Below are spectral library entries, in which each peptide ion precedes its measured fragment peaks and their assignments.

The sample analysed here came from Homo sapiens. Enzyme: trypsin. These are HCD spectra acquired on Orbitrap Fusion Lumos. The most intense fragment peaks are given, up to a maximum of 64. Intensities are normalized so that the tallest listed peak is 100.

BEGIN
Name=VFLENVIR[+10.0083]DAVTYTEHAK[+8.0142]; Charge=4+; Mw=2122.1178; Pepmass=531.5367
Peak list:
#1 120.081(100%) [imm(F)]
#2 219.150(81%) [a2]
#3 817.938(81%) [y14++]
#4 882.459(75%) [y15++]
#5 857.428(46%) [y7]
#6 233.166(41%) [int(FL-CO)]
#7 593.315(38%) [y5]
#8 247.145(38%) [b2]
#9 136.076(37%) [imm(Y)]
#10 756.380(37%) [y6]
#11 215.140(36%) [int(LE-CO)]
#12 243.135(20%) [int(LE)]
#13 711.385(19%) [y12++]
#14 921.507(19%)
#15 939.504(18%) [y16++ isotope]
#16 261.161(17%) [int(FL)]
#17 873.954(17%) [y15-NH3++]
#18 1027.535(17%) [y9]
#19 363.225(17%) [y3]
#20 802.469(16%)
#21 760.911(15%) [y13++]
#22 873.450(14%) [y15-H2O++]
#23 808.423(14%)
#24 939.007(13%) [y16++]
#25 676.345(13%)
#26 881.959(12%)
#27 772.460(12%)
#28 492.266(11%) [y4]
#29 737.389(11%)
#30 1020.571(11%)
#31 817.434(10%)
#32 137.117(10%) [y1-H2O]
#33 767.381(10%)
#34 110.072(9%) [imm(H)]
#35 429.219(9%) [y7++]
#36 561.809(9%)
#37 237.124(9%)
#38 654.841(9%) [y11++]
#39 608.341(9%)
#40 201.124(8%) [int(VT)]
#41 357.179(8%) [int(LEN)]
#42 1167.643(8%) [b10]
#43 790.406(8%)
#44 267.149(8%)
#45 378.694(8%) [y6++]
#46 956.488(7%) [y8]
#47 418.090(7%)
#48 879.491(7%)
#49 185.128(7%)
#50 226.164(7%) [y2]
#51 887.948(7%)
#52 658.352(6%)
#53 624.331(6%)
#54 620.325(6%)
#55 679.377(6%)
#56 583.337(6%)
#57 1068.567(6%)
#58 1142.559(6%) [y10]
#59 207.113(6%)
#60 297.161(6%) [y5++]
#61 908.507(6%)
#62 907.490(6%)
#63 626.334(6%) [y16+++]
#64 155.127(6%) [y1]
END
Confidence in the match: 99%